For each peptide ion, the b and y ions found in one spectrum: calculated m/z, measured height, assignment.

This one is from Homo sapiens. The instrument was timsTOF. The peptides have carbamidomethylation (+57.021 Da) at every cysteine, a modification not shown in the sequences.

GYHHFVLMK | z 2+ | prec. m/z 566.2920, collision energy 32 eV
985.471 40 b8,
911.492 23 y7,
854.431 26 b7,
774.433 100 y6,
741.347 99 b6,
642.278 44 b5,
637.374 45 y5,
495.210 16 b4,
490.306 59 y4,
391.237 30 y3,
358.151 38 b3,
278.153 56 y2

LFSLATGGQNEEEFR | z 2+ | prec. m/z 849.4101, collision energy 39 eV
1437.661 28 y13,
1350.628 31 y12,
1237.544 26 y11,
1166.507 79 y10,
1065.460 43 y9,
1008.438 29 y8,
951.417 49 y7,
875.462 34 b9,
823.358 34 y6,
747.404 38 b8,
709.315 55 y5,
633.361 71 b6,
580.273 21 y4,
532.313 51 b5,
451.230 40 y3,
348.192 41 b3,
261.160 100 b2

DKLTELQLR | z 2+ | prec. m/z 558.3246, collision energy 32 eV
941.530 12 b8,
872.520 89 y7,
828.446 14 b7,
759.436 100 y6,
700.388 7 b6,
658.388 37 y5,
587.304 17 b5,
529.346 46 y4,
458.261 20 b4,
416.262 10 y3,
357.213 51 b3,
288.203 26 y2,
244.129 19 b2

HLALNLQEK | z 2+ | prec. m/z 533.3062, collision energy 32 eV
928.546 39 y8,
919.500 34 b8,
815.462 78 y7,
790.457 61 b7,
744.425 34 y6,
662.398 52 b6,
631.341 25 y5,
549.314 100 b5,
517.298 20 y4,
435.271 35 b4,
404.214 22 y3,
322.187 34 b3,
276.155 30 y2,
251.150 57 b2

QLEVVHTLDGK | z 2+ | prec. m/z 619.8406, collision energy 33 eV
1110.615 21 y10,
1092.568 12 b10,
1035.547 32 b9,
997.531 51 y9,
920.520 13 b8,
868.489 48 y8,
807.436 37 b7,
769.420 33 y7,
706.388 48 b6,
670.352 100 y6,
569.329 21 b5,
533.293 46 y5,
470.261 39 b4,
432.245 47 y4,
371.193 47 b3,
319.161 38 y3,
242.150 32 b2,
204.134 34 y2

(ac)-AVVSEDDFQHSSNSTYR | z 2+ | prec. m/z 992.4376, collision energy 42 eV
1170.506 57 b10,
1079.486 71 y9,
951.428 100 y8,
905.389 72 b8,
814.369 71 y7

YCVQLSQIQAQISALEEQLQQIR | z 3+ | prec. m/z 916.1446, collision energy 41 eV
1626.881 17 y14,
1590.794 20 b14,
1432.725 25 b12,
1427.785 11 y12,
1319.641 12 b11,
1314.701 26 y11,
1227.669 14 y10,
1212.166 13 y21++,
1191.583 10 b10,
1162.632 17 y20++,
1156.632 27 y9,
1120.546 15 b9,
1043.548 62 y8,
998.545 18 y17++,
992.487 24 b8,
934.515 24 y16++,
914.505 53 y7,
879.403 38 b7,
877.973 23 y15++,
785.463 45 y6,
778.426 32 y13++,
751.344 63 b6,
714.396 32 y12++,
664.312 100 b5,
657.854 36 y11++,
657.404 44 y5,
614.338 18 y10++,
578.820 30 y9++,
551.228 25 b4,
544.320 79 y4,
423.170 17 b3,
416.262 97 y3,
324.101 43 b2,
288.203 35 y2

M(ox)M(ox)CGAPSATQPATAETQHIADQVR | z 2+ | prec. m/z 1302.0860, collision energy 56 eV
1536.776 33 y14,
1267.639 69 y11,
1196.602 53 y10,
939.337 46 b9,
838.289 30 b8,
701.394 100 y6,
588.310 31 y5,
402.246 81 y3

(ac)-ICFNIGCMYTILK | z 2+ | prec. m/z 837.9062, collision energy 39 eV
1519.711 14 y12,
1359.680 38 y11,
1212.612 35 y10,
1201.484 19 b9,
1098.569 20 y9,
1038.421 25 b8,
985.485 46 y8,
928.463 19 y7,
907.380 36 b7,
768.432 33 y6,
747.349 54 b6,
690.328 53 b5,
637.392 43 y5,
577.244 100 b4,
474.329 52 y4,
463.201 33 b3,
373.281 35 y3,
316.133 67 b2,
260.197 60 y2

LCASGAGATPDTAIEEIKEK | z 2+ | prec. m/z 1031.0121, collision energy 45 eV
1444.753 24 y13,
1272.668 100 y11,
959.541 23 y8,
789.356 40 b9,
775.420 73 y6,
688.308 32 b8,
517.334 78 y4,
489.213 94 b5,
276.155 51 y2,
274.122 62 b2

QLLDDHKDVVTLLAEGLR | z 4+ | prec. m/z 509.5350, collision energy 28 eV
1163.605 42 b10,
965.469 13 b8,
872.520 15 y8,
771.472 28 y7,
689.372 24 b12++,
658.388 11 y6,
632.830 22 b11++,
545.304 100 y5,
532.772 45 b9++,
474.267 28 y4,
345.224 10 y3

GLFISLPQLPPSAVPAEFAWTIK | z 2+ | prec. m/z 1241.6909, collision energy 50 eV
1513.805 38 y14,
1163.682 19 b11,
1062.562 35 y9,
969.577 81 b9,
894.472 39 y7,
856.493 32 b8,
728.434 43 b7,
631.381 40 b6,
618.361 61 y5,
518.297 50 b5,
431.265 60 b4,
361.245 100 y3,
318.181 90 b3

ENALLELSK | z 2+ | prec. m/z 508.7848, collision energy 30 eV
887.520 16 y8,
783.425 20 b7,
773.477 33 y7,
702.440 100 y6,
670.341 23 b6,
589.356 97 y5,
476.271 31 y4,
428.214 16 b4,
347.229 51 y3,
315.130 26 b3,
244.093 42 b2,
234.145 66 y2